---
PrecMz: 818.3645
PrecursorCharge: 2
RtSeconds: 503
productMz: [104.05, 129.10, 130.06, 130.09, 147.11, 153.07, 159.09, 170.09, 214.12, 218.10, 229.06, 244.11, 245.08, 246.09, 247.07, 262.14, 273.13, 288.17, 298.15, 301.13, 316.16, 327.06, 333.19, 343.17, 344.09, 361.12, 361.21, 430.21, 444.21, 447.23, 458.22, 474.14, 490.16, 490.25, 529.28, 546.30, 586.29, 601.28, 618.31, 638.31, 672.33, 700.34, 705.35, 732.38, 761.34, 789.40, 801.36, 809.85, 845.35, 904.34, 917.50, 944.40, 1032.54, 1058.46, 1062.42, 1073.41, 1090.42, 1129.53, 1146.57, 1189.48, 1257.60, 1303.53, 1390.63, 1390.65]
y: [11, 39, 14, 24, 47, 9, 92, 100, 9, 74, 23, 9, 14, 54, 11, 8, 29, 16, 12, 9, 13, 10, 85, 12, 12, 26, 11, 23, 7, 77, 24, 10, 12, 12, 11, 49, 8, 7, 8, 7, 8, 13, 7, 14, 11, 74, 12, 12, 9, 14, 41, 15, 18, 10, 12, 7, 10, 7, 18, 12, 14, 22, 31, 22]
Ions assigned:
  104.05 imm. M
  129.10 y1-18
  130.09 y1-17
  147.11 y1
  159.09 imm. W
  214.12 internal VN
  218.10 a2
  229.06 b2-17
  244.11 internal GW
  245.08 internal DE
  246.09 b2
  247.07 internal MD
  273.13 internal NW-28
  301.13 internal NW
  316.16 y2-17
  333.19 y2
  343.17 internal GWV
  344.09 b3-17
  361.12 b3
  430.21 y3-17
  447.23 y3
  474.14 internal DEND
  490.16 b4
  546.30 y4
  638.31 y10(2+)
  732.38 y5
  761.34 y12(2+)
  789.40 y6
  809.85 precursor-17(2+)
  917.50 y7
  1090.42 b9
  1146.57 y9
  1189.48 b10
  1257.60 y10-18
  1303.53 b11
  1390.63 y11
Likeliest peptide: NMDENDKGWVNWK, secure, 99%
Mods: none | Theoretical neutral mass: 1634.7147 Da | Bond coverage: 11 of 12 | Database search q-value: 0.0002 | Order not fixed by the main ion series: N5-D6

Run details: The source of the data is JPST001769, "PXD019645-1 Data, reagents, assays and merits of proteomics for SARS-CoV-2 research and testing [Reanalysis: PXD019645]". The proteins had been digested by trypsin. The data come from Orbitrap Fusion Lumos.